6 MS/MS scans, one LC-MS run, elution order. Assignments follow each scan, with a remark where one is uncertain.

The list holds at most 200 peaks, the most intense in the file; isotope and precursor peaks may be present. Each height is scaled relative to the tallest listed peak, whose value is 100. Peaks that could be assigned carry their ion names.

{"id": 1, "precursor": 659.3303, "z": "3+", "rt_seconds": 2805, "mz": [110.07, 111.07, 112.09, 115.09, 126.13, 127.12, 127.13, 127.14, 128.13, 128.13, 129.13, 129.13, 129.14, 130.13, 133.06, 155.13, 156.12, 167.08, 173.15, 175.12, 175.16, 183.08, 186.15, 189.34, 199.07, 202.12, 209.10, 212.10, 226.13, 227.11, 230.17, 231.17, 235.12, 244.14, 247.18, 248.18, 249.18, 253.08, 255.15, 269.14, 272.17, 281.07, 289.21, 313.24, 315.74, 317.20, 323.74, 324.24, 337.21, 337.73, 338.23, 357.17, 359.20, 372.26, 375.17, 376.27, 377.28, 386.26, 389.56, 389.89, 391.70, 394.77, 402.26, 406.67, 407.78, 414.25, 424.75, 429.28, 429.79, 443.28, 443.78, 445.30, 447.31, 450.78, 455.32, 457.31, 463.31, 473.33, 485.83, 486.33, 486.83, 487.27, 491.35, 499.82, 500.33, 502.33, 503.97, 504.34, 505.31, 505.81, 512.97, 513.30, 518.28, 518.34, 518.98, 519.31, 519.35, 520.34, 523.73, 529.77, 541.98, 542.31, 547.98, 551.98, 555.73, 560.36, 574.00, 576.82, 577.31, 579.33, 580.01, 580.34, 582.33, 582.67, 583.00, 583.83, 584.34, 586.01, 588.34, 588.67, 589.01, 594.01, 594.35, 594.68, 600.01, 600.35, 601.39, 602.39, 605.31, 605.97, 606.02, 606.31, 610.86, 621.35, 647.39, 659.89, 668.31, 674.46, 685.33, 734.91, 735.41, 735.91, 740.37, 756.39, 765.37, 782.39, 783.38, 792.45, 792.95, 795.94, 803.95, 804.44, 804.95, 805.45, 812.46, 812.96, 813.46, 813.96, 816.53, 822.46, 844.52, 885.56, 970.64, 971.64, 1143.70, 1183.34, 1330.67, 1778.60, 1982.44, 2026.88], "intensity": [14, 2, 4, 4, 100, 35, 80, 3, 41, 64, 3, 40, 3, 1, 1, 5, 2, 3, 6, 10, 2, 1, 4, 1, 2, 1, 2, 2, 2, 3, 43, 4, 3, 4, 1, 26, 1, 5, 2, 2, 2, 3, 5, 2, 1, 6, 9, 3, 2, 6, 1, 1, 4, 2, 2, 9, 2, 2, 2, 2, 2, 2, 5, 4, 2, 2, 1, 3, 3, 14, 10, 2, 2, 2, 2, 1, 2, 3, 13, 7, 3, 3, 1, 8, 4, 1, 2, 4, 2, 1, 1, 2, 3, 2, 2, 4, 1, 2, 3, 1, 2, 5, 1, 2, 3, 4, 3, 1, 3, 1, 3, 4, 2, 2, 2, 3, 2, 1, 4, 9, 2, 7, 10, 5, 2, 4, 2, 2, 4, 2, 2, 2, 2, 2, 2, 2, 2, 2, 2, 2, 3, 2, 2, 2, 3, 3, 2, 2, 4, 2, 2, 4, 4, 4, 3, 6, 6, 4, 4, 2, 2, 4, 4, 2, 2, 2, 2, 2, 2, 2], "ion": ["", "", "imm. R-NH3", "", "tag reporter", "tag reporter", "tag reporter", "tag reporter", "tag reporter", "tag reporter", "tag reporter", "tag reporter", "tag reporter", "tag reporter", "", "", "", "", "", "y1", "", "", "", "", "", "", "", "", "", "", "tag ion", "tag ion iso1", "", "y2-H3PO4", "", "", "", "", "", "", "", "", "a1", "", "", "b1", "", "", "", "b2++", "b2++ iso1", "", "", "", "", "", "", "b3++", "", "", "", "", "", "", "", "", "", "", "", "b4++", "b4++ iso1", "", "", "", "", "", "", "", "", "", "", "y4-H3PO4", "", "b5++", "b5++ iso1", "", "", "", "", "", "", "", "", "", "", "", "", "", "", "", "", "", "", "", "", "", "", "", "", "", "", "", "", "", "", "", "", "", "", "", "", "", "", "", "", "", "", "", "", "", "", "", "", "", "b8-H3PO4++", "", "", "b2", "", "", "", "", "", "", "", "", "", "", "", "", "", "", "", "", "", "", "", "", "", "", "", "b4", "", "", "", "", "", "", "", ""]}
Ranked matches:
1. [+229.1629]-SK[+229.1629]PNLPS[+79.9663]ESRS[+79.9663]R [leaning, 75%]
2. [+229.1629]-SK[+229.1629]PNLPS[+79.9663]ES[+79.9663]RSR [doubtful, 20%]
3. [+229.1629]-SK[+229.1629]PNLPSES[+79.9663]RS[+79.9663]R [doubtful, 5%]
From protein: Serine/arginine-rich splicing factor 4 (SRSF4, Q08170)
Position in protein: 450-461

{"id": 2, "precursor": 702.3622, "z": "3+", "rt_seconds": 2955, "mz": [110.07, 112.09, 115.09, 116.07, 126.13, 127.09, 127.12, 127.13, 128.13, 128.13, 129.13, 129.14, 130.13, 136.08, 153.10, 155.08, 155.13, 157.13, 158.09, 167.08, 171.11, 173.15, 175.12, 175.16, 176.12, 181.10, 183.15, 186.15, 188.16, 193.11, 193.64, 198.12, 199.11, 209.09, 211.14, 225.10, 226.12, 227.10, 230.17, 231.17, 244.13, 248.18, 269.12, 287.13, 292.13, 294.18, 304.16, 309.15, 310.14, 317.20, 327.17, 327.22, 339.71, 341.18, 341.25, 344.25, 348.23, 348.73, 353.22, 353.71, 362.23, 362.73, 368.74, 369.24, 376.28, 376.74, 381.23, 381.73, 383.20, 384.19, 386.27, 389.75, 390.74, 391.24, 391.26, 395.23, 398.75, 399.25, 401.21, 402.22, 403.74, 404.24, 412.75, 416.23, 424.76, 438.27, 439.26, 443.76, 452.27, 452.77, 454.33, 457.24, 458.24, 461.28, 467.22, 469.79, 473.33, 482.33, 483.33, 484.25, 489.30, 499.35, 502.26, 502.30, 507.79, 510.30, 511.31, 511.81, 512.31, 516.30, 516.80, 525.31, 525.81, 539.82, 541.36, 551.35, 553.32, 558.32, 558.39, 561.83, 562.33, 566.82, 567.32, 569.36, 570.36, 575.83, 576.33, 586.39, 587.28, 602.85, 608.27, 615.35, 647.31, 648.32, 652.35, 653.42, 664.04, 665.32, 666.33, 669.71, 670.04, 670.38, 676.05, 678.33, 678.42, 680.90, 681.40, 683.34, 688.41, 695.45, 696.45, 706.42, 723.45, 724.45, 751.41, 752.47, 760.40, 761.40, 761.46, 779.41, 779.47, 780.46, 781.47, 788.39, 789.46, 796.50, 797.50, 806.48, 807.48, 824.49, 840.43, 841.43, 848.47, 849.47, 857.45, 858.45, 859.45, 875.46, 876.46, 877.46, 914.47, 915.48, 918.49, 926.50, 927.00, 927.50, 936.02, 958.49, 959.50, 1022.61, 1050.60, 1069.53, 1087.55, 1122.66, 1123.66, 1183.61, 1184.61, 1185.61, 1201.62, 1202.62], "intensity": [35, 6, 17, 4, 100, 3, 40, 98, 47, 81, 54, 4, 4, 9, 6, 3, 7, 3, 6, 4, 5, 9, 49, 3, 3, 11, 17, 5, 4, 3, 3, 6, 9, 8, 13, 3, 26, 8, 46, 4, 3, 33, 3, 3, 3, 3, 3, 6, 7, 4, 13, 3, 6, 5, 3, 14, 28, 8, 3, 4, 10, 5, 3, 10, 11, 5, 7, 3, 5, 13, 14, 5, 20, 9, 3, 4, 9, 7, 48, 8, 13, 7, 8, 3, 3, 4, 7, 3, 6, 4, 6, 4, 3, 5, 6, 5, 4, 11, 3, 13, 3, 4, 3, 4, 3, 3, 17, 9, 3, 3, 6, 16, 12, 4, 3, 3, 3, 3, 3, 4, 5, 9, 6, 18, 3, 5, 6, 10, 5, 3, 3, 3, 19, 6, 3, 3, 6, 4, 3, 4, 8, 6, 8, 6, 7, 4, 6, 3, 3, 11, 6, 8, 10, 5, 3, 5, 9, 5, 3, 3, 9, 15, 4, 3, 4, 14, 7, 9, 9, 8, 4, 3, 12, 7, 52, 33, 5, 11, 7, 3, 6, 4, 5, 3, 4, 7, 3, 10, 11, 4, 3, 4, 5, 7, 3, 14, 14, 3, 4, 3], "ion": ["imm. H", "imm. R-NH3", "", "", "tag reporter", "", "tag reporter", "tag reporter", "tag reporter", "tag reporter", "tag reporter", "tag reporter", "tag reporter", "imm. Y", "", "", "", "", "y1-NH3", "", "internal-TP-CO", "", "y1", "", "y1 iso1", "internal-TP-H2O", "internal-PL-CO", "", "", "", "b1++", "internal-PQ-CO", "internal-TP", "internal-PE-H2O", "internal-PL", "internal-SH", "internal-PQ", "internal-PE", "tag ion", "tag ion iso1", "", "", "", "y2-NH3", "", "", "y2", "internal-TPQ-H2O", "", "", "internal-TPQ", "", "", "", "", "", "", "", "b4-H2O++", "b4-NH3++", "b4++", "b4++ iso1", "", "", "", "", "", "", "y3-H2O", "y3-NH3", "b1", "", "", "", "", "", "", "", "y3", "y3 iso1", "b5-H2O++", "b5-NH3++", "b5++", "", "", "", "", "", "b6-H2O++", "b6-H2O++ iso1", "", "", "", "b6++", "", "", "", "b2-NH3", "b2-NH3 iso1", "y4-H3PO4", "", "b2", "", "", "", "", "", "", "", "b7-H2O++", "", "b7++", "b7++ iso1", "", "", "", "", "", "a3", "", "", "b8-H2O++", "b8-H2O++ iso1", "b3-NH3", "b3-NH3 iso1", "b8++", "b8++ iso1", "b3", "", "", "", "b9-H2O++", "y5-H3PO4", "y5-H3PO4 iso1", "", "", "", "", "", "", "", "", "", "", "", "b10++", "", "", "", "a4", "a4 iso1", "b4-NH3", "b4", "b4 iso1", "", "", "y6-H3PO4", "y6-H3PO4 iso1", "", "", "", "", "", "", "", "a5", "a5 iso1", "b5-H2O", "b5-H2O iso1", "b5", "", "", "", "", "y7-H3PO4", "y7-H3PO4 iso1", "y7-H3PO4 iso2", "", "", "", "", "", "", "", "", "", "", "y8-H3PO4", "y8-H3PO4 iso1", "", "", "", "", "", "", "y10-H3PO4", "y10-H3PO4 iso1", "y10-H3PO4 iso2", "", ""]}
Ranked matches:
1. [+229.1629]-RISHTPQTPLYT[+79.9663]PER [confident, 99%]
From protein: Treslin (TICRR, Q7Z2Z1)
Position in protein: 1123-1137

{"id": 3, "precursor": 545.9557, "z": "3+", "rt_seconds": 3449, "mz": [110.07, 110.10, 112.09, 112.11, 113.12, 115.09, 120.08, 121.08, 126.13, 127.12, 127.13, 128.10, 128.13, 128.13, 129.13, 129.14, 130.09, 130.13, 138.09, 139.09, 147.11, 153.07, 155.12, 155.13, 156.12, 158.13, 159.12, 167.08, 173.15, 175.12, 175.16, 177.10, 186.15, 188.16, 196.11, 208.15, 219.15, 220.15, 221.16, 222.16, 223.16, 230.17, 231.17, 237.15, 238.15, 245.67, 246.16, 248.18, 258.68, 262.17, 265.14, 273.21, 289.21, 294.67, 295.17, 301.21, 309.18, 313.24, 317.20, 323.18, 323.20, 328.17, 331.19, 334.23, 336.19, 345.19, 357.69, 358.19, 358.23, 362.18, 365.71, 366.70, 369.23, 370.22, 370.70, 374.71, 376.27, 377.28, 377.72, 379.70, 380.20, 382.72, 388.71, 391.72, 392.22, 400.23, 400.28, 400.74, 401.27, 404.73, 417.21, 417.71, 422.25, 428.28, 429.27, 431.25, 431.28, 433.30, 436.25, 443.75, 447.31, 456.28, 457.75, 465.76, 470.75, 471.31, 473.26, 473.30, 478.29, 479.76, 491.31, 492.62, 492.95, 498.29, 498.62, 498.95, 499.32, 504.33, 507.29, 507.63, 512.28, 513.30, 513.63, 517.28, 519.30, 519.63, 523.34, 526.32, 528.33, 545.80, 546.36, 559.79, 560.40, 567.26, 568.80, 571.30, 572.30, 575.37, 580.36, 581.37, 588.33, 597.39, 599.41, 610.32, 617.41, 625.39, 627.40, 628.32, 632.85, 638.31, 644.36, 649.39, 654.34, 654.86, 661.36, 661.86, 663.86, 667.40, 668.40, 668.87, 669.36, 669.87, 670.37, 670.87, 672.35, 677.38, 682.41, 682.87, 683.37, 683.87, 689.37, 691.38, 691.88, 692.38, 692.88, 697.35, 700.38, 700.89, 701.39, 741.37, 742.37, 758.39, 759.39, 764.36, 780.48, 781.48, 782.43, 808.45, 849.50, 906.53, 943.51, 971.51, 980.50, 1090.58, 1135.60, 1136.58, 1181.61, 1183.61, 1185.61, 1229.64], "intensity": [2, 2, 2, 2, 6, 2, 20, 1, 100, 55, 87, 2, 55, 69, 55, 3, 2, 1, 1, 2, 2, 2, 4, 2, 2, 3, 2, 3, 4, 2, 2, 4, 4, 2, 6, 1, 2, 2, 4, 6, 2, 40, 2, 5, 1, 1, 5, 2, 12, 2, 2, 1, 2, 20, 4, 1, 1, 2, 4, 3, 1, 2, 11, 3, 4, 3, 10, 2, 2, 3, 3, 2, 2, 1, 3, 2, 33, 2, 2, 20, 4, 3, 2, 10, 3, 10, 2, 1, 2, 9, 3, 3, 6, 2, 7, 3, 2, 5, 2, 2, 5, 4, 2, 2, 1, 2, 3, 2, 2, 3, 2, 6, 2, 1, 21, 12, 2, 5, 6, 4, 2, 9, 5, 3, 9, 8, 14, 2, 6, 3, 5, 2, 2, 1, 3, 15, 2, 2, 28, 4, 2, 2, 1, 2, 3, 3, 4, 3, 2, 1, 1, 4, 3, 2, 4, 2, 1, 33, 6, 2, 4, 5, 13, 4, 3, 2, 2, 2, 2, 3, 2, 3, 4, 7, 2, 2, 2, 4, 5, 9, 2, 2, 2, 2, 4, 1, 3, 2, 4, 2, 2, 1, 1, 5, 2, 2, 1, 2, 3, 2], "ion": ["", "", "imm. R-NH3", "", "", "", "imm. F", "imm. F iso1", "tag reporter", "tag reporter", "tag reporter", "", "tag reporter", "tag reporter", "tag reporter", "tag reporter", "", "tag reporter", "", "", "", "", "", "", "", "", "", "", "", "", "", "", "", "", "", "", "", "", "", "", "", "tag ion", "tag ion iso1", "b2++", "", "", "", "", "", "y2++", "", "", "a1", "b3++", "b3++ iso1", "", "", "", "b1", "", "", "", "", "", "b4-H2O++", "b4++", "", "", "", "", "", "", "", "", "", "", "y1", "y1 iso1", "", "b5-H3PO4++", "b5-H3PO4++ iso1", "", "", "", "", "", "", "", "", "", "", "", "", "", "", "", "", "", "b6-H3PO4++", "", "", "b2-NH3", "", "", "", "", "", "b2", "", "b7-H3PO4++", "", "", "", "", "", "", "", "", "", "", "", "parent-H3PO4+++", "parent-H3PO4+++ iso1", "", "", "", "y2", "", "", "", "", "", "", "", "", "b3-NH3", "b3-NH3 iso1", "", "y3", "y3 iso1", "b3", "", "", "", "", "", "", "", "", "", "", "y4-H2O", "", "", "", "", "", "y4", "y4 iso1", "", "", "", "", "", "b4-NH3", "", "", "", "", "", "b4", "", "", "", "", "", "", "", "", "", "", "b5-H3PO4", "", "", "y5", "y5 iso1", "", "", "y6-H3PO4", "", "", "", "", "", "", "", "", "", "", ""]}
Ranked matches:
1. [+229.1629]-SRDTS[+79.9663]LSGFK[+229.1629] [fairly confident, 90%]
2. [+229.1629]-SRDT[+79.9663]SLSGFK[+229.1629] [doubtful, 10%]
From protein: Solute carrier family 12 member 7 (SLC12A7, Q9Y666)
Position in protein: 993-1002

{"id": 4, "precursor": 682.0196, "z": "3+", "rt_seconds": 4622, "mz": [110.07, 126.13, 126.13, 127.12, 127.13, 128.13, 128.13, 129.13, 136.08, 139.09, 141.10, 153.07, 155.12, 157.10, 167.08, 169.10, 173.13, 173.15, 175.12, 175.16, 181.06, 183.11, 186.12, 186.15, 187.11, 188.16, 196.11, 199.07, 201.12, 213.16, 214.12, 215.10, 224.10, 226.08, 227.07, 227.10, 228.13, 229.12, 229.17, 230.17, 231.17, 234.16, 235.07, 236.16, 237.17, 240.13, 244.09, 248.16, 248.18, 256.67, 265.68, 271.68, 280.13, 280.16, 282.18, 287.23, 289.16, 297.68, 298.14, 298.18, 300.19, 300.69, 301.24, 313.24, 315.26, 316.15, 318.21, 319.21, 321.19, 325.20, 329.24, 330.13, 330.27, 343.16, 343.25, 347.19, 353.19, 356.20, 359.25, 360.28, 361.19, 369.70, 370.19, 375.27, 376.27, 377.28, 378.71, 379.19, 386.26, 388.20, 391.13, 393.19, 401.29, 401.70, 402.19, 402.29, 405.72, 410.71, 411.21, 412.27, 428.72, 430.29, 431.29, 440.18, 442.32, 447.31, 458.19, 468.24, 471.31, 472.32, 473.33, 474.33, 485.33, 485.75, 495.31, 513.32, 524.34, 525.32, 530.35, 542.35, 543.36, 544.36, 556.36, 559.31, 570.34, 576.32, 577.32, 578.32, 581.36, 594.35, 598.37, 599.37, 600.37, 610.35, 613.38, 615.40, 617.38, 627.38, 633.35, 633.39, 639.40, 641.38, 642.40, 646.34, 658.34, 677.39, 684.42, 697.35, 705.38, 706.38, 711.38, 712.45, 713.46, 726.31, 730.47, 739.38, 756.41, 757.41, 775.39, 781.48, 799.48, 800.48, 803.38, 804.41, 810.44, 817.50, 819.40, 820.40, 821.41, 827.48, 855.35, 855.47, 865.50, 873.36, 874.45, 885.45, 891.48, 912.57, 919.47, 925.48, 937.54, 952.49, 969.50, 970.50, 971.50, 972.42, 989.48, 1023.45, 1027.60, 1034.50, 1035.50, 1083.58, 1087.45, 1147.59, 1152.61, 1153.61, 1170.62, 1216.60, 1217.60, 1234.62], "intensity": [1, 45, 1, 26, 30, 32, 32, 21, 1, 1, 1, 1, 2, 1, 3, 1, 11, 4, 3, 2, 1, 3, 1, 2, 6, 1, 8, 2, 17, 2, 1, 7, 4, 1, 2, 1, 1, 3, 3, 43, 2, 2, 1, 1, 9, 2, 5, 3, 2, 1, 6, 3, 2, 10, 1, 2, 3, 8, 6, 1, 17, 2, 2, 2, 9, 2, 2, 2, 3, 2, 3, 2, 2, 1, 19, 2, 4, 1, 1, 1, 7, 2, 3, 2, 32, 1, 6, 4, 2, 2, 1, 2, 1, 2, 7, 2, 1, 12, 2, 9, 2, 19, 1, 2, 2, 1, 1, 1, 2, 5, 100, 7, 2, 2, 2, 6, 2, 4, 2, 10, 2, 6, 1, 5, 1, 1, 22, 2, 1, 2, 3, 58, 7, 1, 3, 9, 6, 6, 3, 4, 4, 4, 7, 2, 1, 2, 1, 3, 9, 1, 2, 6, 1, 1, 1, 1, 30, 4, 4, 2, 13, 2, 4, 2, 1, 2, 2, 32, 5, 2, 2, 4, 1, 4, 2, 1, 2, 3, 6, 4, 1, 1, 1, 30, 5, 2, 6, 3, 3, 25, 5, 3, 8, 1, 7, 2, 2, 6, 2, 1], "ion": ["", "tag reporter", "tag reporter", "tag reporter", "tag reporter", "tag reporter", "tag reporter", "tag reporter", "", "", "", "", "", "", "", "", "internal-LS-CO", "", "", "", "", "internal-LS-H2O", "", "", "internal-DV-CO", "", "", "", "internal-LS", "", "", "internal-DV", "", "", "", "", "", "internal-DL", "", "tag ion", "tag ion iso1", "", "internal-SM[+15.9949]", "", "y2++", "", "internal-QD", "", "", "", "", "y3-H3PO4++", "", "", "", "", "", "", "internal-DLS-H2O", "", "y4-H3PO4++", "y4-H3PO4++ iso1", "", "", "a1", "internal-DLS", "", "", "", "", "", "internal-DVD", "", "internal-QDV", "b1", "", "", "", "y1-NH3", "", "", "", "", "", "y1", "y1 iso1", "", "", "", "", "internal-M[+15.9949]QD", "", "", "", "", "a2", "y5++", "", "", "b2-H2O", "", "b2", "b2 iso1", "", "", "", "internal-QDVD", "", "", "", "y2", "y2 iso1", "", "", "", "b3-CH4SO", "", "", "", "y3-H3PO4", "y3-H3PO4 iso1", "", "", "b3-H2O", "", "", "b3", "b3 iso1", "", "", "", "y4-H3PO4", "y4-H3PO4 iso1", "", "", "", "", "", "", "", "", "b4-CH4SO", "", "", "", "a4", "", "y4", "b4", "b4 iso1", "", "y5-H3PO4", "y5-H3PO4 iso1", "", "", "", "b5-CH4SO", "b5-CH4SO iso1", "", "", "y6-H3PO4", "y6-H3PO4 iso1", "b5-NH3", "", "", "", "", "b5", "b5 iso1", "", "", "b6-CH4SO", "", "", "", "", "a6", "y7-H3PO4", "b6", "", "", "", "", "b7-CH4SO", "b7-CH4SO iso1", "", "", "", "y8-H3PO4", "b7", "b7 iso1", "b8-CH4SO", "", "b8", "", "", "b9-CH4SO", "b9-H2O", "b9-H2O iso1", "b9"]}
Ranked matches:
1. [+229.1629]-ISM[+15.9949]QDVDLSLGS[+79.9663]PK[+229.1629] [confident, 99%]
From protein: Neuroblast differentiation-associated protein AHNAK (AHNAK, Q09666)
Position in protein: 500-513

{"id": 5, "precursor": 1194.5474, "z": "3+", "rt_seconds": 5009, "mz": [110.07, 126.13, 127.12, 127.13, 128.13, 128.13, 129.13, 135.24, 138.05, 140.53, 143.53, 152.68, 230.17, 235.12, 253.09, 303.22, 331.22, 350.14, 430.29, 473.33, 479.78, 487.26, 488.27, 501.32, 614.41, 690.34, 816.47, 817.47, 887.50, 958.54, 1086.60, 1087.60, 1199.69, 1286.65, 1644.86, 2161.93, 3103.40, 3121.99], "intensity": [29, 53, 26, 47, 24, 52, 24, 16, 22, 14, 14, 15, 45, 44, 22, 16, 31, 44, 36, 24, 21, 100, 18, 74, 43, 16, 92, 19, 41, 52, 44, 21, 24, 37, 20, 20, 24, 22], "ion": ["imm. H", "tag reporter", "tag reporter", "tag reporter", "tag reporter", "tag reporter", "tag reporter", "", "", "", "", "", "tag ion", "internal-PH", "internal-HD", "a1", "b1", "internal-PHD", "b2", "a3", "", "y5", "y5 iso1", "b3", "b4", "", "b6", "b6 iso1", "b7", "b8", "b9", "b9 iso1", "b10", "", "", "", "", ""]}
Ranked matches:
1. [+229.1629]-TVAISDAAQLPHDYC[+57.0215]TT[+79.9663]PGGTLFSTT[+79.9663]PGGTR [doubtful, 20%]
2. [+229.1629]-TVAISDAAQLPHDYC[+57.0215]TTPGGTLFS[+79.9663]TT[+79.9663]PGGTR [doubtful, 10%]
3. [+229.1629]-TVAISDAAQLPHDY[+79.9663]C[+57.0215]TTPGGTLFSTT[+79.9663]PGGTR [doubtful, 5%]
4. [+229.1629]-TVAISDAAQLPHDYC[+57.0215]TT[+79.9663]PGGTLFS[+79.9663]TTPGGTR [doubtful, 5%]

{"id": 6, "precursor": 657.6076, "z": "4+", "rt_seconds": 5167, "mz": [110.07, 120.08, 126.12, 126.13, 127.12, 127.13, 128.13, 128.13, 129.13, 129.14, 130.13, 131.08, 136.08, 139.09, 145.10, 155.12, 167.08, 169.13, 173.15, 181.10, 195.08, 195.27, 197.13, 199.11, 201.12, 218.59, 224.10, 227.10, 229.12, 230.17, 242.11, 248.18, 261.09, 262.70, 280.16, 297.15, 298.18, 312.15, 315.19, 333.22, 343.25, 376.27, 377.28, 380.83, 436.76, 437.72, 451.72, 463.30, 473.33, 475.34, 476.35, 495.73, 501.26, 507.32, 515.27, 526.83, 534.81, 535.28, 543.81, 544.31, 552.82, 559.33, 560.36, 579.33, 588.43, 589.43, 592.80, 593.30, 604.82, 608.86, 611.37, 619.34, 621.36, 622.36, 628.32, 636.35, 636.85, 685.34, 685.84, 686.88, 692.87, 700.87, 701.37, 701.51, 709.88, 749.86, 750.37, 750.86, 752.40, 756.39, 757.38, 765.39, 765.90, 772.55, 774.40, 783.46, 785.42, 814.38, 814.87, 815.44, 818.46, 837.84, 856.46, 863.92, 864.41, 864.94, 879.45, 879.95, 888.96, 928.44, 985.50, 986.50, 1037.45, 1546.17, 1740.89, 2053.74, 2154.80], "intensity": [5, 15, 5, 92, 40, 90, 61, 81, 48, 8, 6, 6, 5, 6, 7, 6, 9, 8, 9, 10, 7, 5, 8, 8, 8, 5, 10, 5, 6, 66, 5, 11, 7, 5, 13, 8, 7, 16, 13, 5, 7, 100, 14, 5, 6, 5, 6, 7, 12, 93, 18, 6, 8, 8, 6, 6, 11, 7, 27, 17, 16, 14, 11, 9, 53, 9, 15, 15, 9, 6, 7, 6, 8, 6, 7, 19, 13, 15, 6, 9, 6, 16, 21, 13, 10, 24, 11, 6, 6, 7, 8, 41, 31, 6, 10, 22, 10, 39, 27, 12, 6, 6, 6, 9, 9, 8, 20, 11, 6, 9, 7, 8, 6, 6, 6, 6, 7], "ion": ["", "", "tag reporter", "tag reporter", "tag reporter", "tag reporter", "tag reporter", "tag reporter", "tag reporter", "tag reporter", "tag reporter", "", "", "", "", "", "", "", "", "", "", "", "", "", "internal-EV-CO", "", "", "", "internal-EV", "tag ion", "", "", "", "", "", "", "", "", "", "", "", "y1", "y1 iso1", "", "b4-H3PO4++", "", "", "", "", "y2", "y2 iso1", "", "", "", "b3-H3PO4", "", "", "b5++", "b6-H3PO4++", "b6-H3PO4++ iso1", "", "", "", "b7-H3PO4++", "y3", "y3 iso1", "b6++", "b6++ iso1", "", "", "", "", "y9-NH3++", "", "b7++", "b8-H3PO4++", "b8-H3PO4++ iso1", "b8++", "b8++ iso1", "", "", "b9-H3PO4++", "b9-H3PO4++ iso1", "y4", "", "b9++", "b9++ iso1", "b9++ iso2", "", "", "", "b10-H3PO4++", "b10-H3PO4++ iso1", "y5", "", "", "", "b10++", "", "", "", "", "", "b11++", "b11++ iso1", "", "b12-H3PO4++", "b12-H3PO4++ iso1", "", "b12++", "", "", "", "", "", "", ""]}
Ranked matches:
1. [+229.1629]-ES[+79.9663]SK[+229.1629]VDANEEVEALIVK[+229.1629] [tentative, 55%]
2. [+229.1629]-ESS[+79.9663]K[+229.1629]VDANEEVEALIVK[+229.1629] [tentative, 40%]
From protein: Multidrug resistance-associated protein 1 (ABCC1, P33527)
Position in protein: 287-303

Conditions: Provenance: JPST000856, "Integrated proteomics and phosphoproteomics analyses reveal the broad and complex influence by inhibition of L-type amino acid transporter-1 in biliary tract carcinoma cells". The sample originates from Homo sapiens. Digestion enzyme: trypsin. Run on Q Exactive.